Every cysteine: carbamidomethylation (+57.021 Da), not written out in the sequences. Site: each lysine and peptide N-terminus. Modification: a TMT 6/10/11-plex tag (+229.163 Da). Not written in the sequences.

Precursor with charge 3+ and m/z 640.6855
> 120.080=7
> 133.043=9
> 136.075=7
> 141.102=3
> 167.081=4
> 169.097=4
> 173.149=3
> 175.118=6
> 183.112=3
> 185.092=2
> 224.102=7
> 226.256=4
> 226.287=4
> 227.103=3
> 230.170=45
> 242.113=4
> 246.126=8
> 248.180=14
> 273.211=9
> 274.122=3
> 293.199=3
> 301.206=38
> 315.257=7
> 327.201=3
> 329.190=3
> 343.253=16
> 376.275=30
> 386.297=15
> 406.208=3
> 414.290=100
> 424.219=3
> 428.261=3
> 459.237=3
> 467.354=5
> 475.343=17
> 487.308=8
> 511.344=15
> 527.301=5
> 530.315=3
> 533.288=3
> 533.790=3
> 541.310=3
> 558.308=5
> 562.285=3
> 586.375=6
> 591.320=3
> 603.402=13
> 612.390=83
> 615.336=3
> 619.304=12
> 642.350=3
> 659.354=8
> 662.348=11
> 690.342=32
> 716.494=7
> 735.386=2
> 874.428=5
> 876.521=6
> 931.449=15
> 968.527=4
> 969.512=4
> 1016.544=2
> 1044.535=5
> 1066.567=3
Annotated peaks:
* 376.275 = y1+ +K
* 475.343 = y2+ +V
* 603.402 = y3+ +Q
* 876.521 = y5+ +CL
* 562.285 = b3+ +TAC
* 619.304 = b4+ +G
* 690.342 = b5+ +A
* 874.428 = b7+ +PS
* 931.449 = b8+ +G
* 1044.535 = b9+ +I
* 586.375 = y3-NH3+
* 662.348 = a5+
* 1016.544 = a9+
* 224.102 = internal-PSG-H2O
* 242.113 = internal-PSG
* 133.043 = imm(C(cam))
* 230.170 = tag ion
Peptide call: TACGAPSGICLQVK
Posterior probability: 0.98
Not ruled out: none close
Modified residues: only the fixed ones
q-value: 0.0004
Protein: Integrin alpha-6 (ITGA6, P23229)
Observed mass: 1919.035 Da
Residues the ladder does not order: T1-C3, P6-S7, C10-L11

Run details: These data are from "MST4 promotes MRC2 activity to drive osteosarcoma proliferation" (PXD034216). Source species: Homo sapiens. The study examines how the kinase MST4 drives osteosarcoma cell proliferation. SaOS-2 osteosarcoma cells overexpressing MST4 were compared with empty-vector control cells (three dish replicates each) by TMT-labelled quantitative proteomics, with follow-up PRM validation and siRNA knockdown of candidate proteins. The sample: strain: SaOS-2; material: osteosarcoma cells; tmt mix: MST4 overexpression and empty vector control, three replicates each. Proteolysis was carried out with trypsin. Acquisition: HCD on Orbitrap Fusion.